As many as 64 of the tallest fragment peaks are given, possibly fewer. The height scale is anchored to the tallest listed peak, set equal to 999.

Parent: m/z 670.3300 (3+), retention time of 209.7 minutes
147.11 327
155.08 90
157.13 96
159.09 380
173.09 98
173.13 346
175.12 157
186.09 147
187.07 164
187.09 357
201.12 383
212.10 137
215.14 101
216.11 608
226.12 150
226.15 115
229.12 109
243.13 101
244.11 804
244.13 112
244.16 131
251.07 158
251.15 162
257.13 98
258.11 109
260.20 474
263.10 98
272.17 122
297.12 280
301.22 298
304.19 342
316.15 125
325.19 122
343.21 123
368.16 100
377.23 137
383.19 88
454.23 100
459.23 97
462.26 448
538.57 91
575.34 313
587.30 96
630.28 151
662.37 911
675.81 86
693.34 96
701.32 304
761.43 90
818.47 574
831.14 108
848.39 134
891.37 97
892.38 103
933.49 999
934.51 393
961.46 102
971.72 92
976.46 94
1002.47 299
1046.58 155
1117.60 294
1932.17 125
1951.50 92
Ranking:
#1 GWFDAEGQALDGVSISDLK picked at isotope +1 (confidence 90%)
Modifications: none
Elemental formula: C89H134N22O31
Bond coverage: 11 of 18
Protein match: Replication protein A 70 kDa DNA-binding subunit (RPA1, P27694)
Residues: 413-431
Observed mass: 2007.968 Da (M+1 peak)
Residues whose order the peaks leave open: G1-W2, F3-Q8, S16-D17
Fragment assignments:
147.11: y1
159.09: immonium W
173.13: int. SI-CO
186.09: int. GQ
187.07: int. DA
201.12: int. SI
216.11: a2
226.12: int. GVS-H2O
229.12: int. LD
244.11: b2
244.13: int. GVS
257.13: int. GQA
258.11: int. AEG
260.20: y2
263.10: int. FD
316.15: int. ISD
462.26: y4
575.34: y5
662.37: y6
761.43: y7
818.47: y8
891.37: b8
892.38: b8 iso1
933.49: y9
1046.58: y10
1117.60: y11

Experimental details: This sample is of Homo sapiens origin. Protease for the digest: trypsin. Peptides were fragmented with HCD.